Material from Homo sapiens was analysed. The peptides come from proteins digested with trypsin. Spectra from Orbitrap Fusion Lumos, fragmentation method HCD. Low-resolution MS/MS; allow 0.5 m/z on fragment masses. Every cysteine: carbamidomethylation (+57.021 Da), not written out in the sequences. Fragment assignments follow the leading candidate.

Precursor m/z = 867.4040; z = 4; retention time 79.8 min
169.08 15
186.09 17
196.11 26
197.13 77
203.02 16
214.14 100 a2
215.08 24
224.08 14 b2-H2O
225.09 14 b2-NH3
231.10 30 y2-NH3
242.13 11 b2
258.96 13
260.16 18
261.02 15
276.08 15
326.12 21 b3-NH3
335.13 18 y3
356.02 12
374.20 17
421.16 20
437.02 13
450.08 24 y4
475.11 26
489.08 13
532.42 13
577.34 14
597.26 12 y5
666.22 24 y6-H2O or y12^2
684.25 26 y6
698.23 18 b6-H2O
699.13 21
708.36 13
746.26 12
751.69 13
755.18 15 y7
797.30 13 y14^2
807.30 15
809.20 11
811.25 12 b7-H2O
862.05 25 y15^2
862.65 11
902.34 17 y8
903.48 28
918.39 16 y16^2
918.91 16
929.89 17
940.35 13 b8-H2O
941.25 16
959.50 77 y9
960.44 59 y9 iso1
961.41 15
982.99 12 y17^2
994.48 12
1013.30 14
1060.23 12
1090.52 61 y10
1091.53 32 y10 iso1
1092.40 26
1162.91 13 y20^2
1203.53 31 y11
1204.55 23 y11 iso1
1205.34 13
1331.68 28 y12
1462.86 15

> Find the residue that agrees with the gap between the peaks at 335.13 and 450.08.
Spacing 114.95 -> aspartate (D), residue mass 115.03.

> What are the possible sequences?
{"QITEEDLEGKTEEEIEMMKLMGFASFDSTK": "99%"}

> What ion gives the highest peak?
The peak at m/z 214.14 is assigned to a2, which represents the first 2 residues (QI), charge 1+, minus CO.

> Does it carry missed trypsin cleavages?
n = 2; after K10 and K19.